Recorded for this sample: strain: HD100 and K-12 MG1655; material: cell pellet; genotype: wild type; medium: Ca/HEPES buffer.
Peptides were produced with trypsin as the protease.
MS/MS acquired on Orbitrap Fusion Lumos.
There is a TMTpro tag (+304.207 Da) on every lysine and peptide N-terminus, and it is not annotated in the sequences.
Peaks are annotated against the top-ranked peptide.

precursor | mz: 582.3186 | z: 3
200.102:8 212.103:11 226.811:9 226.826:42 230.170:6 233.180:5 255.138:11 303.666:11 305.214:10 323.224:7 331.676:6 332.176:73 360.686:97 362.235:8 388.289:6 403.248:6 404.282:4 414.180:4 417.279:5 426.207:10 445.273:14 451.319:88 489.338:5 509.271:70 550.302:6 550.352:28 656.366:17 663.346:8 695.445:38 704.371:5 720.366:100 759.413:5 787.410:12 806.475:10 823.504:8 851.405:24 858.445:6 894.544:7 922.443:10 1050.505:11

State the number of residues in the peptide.
Its length is 11 residues.

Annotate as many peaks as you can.
* 200.102 = int(AQ)
* 212.103 = int(PGG)
* 305.214 = cleaved tag
* 362.235 = b1
* 414.180 = int(PGGMA)
* 445.273 = b2-64
* 451.319 = y1
* 509.271 = b2
* 656.366 = b5-64
* 663.346 = b4
* 695.445 = y3
* 720.366 = b5
* 787.410 = b6-64
* 806.475 = y4-17
* 823.504 = y4
* 851.405 = b6
* 858.445 = b7-64
* 894.544 = y5
* 922.443 = b7
* 1050.505 = b8

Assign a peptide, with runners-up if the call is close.
GM(+15.99)PGGMAQLMK
Assignment confidence: 99%
Also possible: -

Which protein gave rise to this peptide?
Nucleoid-associated protein Bd3732 (Bd3732, Q6MH31), residues 3 to 13.

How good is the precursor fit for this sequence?
The error is +0.5 ppm relative to the theoretical m/z of 582.3183.

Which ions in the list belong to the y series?
y1, y3, y4 and y5.

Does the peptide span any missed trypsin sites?
None present.